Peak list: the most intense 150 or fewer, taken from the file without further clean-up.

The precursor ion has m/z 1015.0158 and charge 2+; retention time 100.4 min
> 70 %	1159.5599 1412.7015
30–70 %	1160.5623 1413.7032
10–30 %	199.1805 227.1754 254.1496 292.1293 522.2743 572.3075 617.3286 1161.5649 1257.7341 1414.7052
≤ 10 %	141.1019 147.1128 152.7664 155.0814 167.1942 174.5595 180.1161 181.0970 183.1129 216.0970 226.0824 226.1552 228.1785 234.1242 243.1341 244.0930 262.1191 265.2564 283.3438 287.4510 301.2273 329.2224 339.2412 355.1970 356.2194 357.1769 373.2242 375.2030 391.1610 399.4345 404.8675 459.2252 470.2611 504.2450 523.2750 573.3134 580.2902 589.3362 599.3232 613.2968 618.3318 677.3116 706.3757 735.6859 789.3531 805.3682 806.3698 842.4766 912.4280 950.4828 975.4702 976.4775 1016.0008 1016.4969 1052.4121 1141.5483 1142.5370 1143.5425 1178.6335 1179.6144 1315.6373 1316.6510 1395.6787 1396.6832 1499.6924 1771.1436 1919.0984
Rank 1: LLENFPGVPSGIQEENGTK
Certainty: very high, 99%
Other contenders: none in contention
Formula: C89H141N23O31
Calculated mass: 2028.0164 Da
Bonds covered: 10 of 18
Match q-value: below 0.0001
Source protein: dihydrofolate reductase (LOC127353088, A0A8C4I103)
Residues: 171-189
Measured neutral mass: 2028.017 Da
Annotation:
147.1128	y1
155.0814	int. PG
199.1805	a2
216.0970	int. EN-CO
226.0824	int. EN-H2O
227.1754	b2
228.1785	b2 isotope
234.1242	int. NF-CO
243.1341	int. LE
244.0930	int. EN
254.1496	int. PGV
262.1191	int. NF
355.1970	int. PSGI
356.2194	b3
357.1769	int. LEN
391.1610	int. ENF
470.2611	b4
504.2450	int. LENF
589.3362	a5
599.3232	b5-H2O
617.3286	b5
618.3318	b5 isotope
677.3116	y6
805.3682	y7
806.3698	y7 isotope
975.4702	y9
976.4775	y9 isotope
1141.5483	y11-H2O
1142.5370	y11-NH3
1143.5425	y11-NH3 isotope
1159.5599	y11
1160.5623	y11 isotope
1161.5649	y11 2nd isotope
1315.6373	y13
1316.6510	y13 isotope
1395.6787	y14-NH3
1396.6832	y14-NH3 isotope
1412.7015	y14
1413.7032	y14 isotope
1414.7052	y14 2nd isotope

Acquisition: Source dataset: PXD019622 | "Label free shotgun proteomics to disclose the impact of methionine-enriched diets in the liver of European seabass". The sample under study is from Dicentrarchus labrax. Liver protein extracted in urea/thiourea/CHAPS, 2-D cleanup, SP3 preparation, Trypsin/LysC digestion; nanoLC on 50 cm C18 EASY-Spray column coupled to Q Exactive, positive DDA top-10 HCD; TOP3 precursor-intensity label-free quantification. Sample conditions: material: liver; time: 85 days of feeding. Digestion enzyme: trypsin. Instrument | Q Exactive.